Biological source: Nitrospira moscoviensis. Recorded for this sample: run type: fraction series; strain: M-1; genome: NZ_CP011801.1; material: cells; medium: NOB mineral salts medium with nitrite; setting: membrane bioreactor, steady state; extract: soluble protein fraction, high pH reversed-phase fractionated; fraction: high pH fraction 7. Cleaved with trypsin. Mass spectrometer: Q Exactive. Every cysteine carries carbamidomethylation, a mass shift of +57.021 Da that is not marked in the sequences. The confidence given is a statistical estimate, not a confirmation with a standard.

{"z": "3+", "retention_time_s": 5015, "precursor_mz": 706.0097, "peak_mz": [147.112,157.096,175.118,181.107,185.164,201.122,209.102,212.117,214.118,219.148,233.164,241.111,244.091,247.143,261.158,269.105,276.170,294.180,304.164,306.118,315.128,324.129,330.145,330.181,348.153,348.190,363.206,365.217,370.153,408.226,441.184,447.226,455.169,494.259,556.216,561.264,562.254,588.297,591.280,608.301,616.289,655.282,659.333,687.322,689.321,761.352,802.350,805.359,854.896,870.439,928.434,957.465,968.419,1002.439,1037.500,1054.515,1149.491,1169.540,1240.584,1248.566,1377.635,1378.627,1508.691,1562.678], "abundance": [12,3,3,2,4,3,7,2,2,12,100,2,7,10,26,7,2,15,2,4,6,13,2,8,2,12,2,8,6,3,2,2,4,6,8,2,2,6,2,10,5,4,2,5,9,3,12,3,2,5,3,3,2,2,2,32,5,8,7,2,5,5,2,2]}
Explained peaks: 147.112 -> y1 +K, 294.180 -> y2 +F, 365.217 -> y3 +A, 494.259 -> y4 +E, 608.301 -> y5 +N, 870.439 -> y7 +YV, 957.465 -> y8 +S, 1054.515 -> y9 +P, 1169.540 -> y10 +D, 1240.584 -> y11 +A, 1377.635 -> y12 +H, 689.321 -> y12++, 805.359 -> y14++ +TM, 854.896 -> y15++ +V, 928.434 -> y16++ +F, 261.158 -> b2 +FI, 408.226 -> b3 +F, 276.170 -> y2-H2O, 348.190 -> y3-NH3, 591.280 -> y5-NH3, 233.164 -> a2, 181.107 -> int(HA-CO), 201.122 -> int(VT), 209.102 -> int(HA), 214.118 -> int(VN), 219.148 -> int(FV-CO), 241.111 -> int(MH-CO), 244.091 -> int(NE), 247.143 -> int(FV), 269.105 -> int(MH), 315.128 -> int(NEA), 324.129 -> int(HAD), 330.145 -> int(PSY-H2O), 348.153 -> int(PSY), 370.153 -> int(TMH), 455.169 -> int(MHAD), 561.264 -> int(PSYVN), 1378.627 -> y12 isotope
Candidate sequences:
1. FIFVTMHADPSYVNEAFK - 0.99
Mods: none
Elemental formula: C100H142N22O27S
Calculated monoisotopic mass: 2115.0135 Da
Mass error: -3.0 ppm
Intensity explained: 79%
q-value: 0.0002
From protein: Response regulator, LuxR family (NITMOv2_4038, A0A0K2GIJ7)
Location: 78-95
Organism: Nitrospira moscoviensis